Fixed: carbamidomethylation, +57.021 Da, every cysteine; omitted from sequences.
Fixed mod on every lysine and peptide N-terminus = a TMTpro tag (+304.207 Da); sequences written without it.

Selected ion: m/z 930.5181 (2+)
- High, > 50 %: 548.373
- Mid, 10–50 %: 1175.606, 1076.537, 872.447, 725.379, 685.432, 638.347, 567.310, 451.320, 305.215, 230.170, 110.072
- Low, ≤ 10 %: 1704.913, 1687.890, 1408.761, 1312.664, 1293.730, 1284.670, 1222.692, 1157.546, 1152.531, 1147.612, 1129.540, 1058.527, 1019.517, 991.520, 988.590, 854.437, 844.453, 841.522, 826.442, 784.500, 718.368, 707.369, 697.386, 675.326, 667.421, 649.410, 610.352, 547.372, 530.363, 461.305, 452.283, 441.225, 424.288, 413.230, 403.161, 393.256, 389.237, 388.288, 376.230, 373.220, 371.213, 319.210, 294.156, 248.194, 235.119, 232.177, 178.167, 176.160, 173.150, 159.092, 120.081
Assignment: FDASFFGVHPK, 99%
Chemical formula: C77[13C]14H132N16[15N]4O21 | Precursor mass error: -0.6 ppm | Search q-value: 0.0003 | From protein: Fatty acid synthase (FASN, P49327) | Taxon: Homo sapiens | Observed mass: 1859.022 Da
Matched peaks: y1 451.320, y2 548.373, y3 685.432, y4 784.500, y5 841.522, y6 988.590, y8 1222.692, y9 1293.730, y10 1408.761, b1 452.283, b2 567.310, b3 638.347, b4 725.379, b5 872.447, b6 1019.517, b7 1076.537, b8 1175.606, b9 1312.664, y2-H2O 530.363, y3-H2O 667.421, b4-H2O 707.369, b5-H2O 854.437, b7-H2O 1058.527, a1 424.288, a3 610.352, a4 697.386, a5 844.453, a6 991.520, a8 1147.612, a9 1284.670, HP internal 235.119, GVH internal 294.156, FGVH internal 441.225, imm H 110.072, imm F 120.081, whole tag 305.215

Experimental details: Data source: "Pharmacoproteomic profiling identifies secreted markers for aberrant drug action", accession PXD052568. Organism of origin: Homo sapiens. Conditions of this sample: strain: HepaRG. Peptides were generated by digestion with trypsin.